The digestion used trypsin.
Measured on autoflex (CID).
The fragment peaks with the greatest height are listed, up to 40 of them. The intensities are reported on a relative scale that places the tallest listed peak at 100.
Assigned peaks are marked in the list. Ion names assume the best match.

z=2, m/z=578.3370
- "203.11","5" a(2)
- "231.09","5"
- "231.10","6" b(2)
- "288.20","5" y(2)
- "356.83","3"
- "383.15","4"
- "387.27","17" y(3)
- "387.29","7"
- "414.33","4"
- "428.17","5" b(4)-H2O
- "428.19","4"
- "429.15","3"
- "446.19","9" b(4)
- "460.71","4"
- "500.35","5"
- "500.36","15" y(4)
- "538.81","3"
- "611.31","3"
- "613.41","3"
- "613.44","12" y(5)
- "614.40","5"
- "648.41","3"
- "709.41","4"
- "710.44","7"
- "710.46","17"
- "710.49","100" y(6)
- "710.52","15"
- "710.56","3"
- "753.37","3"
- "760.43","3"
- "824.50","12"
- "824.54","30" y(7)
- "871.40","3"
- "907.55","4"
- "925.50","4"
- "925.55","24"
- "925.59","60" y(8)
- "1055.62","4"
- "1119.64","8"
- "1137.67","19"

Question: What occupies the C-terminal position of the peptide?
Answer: Arginine, written R.

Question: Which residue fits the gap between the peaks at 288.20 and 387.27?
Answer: Spacing 99.07 -> valine (V), residue mass 99.07.

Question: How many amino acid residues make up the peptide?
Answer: The peptide is 10 residues long.

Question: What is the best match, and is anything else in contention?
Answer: {"TETNPLLVLR": 0.99}

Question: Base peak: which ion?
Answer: You are looking at y(6) at m/z 710.49, which corresponds to the last 6 residues (PLLVLR), charge 1+.

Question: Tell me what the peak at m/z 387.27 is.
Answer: The annotation at m/z 387.27 is y(3), which stands for the last 3 residues (VLR), charge 1+.

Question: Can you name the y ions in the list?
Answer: y2, y3, y4, y5, y6, y7 and y8.

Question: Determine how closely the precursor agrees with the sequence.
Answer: That is an error of -5.6 ppm, since the calculated m/z is 578.3402.